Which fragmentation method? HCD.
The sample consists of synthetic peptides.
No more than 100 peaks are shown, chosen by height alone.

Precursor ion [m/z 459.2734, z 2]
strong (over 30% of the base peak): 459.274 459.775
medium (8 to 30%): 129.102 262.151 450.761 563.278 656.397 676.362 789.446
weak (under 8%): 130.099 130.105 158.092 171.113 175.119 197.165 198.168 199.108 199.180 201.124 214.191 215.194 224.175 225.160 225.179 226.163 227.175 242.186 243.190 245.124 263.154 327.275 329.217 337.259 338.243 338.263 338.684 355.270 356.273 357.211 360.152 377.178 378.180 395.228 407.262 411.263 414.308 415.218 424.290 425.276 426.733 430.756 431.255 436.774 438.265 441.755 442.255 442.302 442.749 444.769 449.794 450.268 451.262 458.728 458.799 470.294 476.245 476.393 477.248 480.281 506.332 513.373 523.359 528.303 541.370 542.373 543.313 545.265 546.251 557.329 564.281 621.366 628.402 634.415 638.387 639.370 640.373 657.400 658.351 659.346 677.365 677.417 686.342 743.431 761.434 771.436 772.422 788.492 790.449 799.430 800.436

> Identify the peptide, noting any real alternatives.
KLISVDSR - 99%

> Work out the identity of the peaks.
175.119 → y1+
262.151 → y2+
377.178 → y3+
476.245 → y4+
563.278 → y5+
676.362 → y6+
338.684 → y6++
789.446 → y7+
395.228 → y7++
242.186 → b2+
355.270 → b3+
442.302 → b4+
541.370 → b5+
656.397 → b6+
743.431 → b7+
158.092 → y1-NH3+
245.124 → y2-NH3+
360.152 → y3-NH3+
545.265 → y5-H2O+
546.251 → y5-NH3+
658.351 → y6-H2O+
771.436 → y7-H2O+
772.422 → y7-NH3+
224.175 → b2-H2O+
225.160 → b2-NH3+
337.259 → b3-H2O+
338.243 → b3-NH3+
424.290 → b4-H2O+
425.276 → b4-NH3+
523.359 → b5-H2O+
638.387 → b6-H2O+
639.370 → b6-NH3+
214.191 → a2+
327.275 → a3+
414.308 → a4+
513.373 → a5+
628.402 → a6+
450.268 → p-H2O++
450.761 → p-NH3++
459.274 → p++
199.180 → LI-CO internal
201.124 → IS internal
227.175 → LI internal
415.218 → ISVD internal
215.194 → a2+ 13C
225.179 → b2-H2O+ 13C
226.163 → b2-NH3+ 13C
243.190 → b2+ 13C
263.154 → y2+ 13C
338.263 → b3-H2O+ 13C
356.273 → b3+ 13C
378.180 → y3+ 13C
451.262 → p-NH3++ 13C
459.775 → p++ 13C
477.248 → y4+ 13C
542.373 → b5+ 13C
564.281 → y5+ 13C
640.373 → b6-NH3+ 13C
657.400 → b6+ 13C
677.365 → y6+ 13C
790.449 → y7+ 13C

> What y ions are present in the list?
y1, y2, y3, y4, y5, y6 and y7.

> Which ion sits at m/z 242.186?
m/z 242.186 is due to b2+, that is, the first 2 residues (KL), charge 1+.